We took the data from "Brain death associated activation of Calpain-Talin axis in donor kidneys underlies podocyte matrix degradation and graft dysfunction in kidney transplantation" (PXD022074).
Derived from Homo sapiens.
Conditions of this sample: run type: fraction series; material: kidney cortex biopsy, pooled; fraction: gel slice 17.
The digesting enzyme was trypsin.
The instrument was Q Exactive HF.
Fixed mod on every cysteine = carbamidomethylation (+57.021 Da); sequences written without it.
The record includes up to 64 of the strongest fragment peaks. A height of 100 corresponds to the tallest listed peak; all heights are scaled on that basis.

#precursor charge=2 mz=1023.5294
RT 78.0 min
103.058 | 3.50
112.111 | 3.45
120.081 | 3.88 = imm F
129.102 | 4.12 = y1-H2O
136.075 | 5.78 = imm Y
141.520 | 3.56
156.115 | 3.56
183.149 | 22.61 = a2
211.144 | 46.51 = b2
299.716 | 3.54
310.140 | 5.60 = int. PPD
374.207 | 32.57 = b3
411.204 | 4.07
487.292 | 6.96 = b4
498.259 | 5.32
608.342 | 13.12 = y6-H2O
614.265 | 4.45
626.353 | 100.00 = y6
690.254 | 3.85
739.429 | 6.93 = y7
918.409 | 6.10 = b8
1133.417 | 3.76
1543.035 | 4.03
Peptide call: [Delta:H(2)C(2)]-ALYLSDNDFEILPPDIGK
Estimated confidence: 0.40